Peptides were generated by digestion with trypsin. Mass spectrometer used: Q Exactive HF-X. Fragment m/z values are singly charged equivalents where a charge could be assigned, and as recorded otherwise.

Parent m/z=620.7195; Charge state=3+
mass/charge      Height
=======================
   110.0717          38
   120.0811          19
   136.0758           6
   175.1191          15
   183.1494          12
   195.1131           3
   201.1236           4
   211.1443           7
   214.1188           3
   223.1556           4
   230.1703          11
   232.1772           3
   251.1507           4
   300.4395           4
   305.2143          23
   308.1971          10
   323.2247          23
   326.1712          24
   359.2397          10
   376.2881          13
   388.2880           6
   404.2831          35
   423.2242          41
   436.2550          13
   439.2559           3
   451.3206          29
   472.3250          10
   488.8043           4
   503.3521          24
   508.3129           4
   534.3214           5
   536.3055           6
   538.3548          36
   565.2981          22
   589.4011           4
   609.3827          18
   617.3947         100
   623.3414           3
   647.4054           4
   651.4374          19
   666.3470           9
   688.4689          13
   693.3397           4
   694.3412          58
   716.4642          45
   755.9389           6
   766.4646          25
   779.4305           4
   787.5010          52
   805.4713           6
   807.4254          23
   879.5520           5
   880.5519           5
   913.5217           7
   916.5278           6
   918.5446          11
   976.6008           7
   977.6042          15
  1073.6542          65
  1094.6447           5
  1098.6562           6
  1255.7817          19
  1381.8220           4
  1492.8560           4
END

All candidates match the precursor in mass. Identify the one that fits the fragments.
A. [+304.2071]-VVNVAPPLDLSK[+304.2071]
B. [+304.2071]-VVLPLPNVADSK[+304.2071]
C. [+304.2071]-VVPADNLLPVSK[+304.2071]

Answer: A
Count the b and y ions that match: 13 for A, 4 for B and 4 for C.

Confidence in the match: 0.99
Assigned peaks: internal PL-CO (183.1494) | internal PP (195.1131) | internal LS (201.1236) | internal PL (211.1443) | internal VN (214.1188) | cleaved tag (305.2143) | internal PPL (308.1971) | internal PLD (326.1712) | a1 (376.2881) | b1 (404.2831) | internal PPLD (423.2242) | internal PLDL (439.2559) | y1 (451.3206) | y6²⁺ (488.8043) | b2 (503.3521) | internal PPLDL (536.3055) | y2 (538.3548) | a3 (589.4011) | b3 (617.3947) | internal PPLDLS (623.3414) | y3 (651.4374) | a4 (688.4689) | b4 (716.4642) | y4 (766.4646) | b5 (787.5010) | y5 (879.5520) | y5+i (880.5519) | y6 (976.6008) | y7 (1073.6542)